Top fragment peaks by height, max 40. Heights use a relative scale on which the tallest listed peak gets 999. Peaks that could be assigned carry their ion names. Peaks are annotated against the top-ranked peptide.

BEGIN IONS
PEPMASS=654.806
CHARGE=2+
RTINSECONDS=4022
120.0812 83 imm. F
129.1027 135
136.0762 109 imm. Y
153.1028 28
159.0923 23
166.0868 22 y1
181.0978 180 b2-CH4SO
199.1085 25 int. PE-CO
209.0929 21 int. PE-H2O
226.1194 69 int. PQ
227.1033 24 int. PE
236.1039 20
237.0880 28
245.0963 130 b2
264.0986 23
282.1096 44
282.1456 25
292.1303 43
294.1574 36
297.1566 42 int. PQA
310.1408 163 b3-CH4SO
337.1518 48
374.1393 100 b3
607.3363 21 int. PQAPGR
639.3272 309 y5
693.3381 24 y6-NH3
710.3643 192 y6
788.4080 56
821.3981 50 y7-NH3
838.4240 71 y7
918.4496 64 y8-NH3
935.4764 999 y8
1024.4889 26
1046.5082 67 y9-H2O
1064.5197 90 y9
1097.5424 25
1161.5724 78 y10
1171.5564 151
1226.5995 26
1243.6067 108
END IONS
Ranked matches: {"M[Oxidation]PEPQAPGRYF": "confident"}
Mods: oxidation on M1
Elemental formula: C59H85N15O17S
Backbone bonds with an ion: 7 of 10
Stretches of unproven order: P7-Y10

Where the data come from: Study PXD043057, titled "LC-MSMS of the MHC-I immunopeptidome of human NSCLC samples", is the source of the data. This one is from Homo sapiens. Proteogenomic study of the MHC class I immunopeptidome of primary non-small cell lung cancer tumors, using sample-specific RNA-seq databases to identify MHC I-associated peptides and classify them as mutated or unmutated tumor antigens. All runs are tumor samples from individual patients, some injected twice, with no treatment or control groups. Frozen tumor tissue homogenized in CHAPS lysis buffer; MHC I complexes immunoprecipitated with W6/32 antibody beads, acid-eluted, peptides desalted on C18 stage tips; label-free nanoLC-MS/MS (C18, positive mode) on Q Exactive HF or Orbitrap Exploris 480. Sample conditions: material: lung tumor tissue; clinical group: non-small cell lung carcinoma; extract: MHC class I immunoprecipitation (W6/32), eluted peptides. Data were acquired on peptides that had not been treated with a protease.